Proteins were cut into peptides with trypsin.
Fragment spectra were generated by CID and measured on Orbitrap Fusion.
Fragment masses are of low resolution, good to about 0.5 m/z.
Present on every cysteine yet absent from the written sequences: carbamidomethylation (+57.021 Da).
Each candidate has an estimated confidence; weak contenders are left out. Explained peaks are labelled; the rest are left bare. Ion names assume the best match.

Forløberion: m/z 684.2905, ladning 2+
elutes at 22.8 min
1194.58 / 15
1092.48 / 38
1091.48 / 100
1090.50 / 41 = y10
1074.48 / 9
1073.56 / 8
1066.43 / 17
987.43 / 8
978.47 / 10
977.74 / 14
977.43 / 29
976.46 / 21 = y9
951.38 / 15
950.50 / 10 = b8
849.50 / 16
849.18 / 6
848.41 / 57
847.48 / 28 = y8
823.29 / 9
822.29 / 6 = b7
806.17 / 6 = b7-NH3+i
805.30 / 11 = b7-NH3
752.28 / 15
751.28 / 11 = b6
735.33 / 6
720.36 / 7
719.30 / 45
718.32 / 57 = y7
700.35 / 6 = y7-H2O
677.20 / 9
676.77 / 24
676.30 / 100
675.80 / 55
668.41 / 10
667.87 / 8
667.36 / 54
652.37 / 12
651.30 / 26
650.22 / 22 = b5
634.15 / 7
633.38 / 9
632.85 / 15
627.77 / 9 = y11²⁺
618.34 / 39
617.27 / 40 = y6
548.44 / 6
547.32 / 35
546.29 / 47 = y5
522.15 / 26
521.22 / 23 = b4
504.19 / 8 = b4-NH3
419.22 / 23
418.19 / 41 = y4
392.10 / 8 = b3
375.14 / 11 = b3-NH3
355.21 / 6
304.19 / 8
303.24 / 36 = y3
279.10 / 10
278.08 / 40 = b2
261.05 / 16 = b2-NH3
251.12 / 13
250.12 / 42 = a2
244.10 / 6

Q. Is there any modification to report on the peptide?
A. No, none to report.

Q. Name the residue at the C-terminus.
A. R, that is, arginine.

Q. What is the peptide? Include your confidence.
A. NYNEETAQDGAR (99%)

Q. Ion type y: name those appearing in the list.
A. y3, y4, y5, y6, y7, y8, y9, y10 and y11.

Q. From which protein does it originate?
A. Proteasome subunit alpha type (AB1Y20_001366, A0AB34K9F0), residues 176 to 187.

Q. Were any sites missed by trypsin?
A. No missed cleavages.